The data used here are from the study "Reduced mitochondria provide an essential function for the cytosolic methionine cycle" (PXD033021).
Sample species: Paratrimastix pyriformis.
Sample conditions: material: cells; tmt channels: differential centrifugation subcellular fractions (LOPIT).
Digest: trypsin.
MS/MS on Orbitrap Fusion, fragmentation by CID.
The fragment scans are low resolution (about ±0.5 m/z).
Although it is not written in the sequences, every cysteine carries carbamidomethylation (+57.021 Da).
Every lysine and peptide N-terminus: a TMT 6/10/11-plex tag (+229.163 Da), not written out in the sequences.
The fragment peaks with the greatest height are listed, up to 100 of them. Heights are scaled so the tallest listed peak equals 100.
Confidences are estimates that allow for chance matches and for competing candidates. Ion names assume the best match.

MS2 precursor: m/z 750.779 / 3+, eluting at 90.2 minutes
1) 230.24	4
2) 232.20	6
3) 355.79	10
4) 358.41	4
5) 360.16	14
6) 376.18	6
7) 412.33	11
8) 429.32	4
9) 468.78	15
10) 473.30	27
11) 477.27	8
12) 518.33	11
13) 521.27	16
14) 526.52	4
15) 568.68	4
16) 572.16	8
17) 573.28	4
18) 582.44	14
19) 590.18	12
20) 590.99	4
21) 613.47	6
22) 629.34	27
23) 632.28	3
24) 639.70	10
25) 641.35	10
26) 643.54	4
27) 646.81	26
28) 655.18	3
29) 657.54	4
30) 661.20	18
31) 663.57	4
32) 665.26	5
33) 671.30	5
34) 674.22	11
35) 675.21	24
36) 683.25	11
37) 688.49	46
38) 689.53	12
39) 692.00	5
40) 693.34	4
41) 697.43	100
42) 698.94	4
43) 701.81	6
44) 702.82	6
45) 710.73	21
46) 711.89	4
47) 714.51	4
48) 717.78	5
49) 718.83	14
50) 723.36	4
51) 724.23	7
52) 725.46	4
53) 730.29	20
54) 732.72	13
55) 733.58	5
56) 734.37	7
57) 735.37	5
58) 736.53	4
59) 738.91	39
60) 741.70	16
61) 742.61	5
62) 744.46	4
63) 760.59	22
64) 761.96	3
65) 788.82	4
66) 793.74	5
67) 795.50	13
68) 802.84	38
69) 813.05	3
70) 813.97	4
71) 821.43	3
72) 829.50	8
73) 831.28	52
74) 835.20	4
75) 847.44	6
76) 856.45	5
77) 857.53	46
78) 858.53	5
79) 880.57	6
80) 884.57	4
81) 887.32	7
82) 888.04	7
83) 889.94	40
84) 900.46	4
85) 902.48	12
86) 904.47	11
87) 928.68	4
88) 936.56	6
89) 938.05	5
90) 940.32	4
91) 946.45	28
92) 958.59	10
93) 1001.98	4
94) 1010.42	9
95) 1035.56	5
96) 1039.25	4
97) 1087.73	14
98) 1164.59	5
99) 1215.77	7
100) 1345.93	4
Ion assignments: 355.79 b5^2, 360.16 a2, 412.33 b6^2, 468.78 b7^2, 477.27 y2, 518.33 b8^2, 582.44 b9^2, 643.54 y4-18, 646.81 b10^2, 688.49 b11-18^2, 697.43 b11^2, 714.51 y11^2, 760.59 y5, 795.50 b13^2 or a6, 831.28 b14^2, 857.53 y6, 858.53 y6 iso1, 936.56 b7, 938.05 b16^2, 958.59 y7, 1035.56 b8, 1087.73 y8, 1215.77 y9
Interpretation: GTNAHIIVQETPVALTK
Confidence in the match: 0.99
Could also be: n/a
Modifications: only the fixed ones
Molecular formula: C95[13C]8H174N24[15N]2O29
Calculated monoisotopic mass: 2249.3149 Da
Share of listed intensity explained: 39%
Protein: Narbonolide/10-deoxymethynolide synthase PikA1 (PAPYR_8948, A0ABQ8U9J5)
Neutral mass: 2249.315 Da
Cleavage: one end was not made by the enzyme
Order not shown by the fragments: G1-H5, V13-A14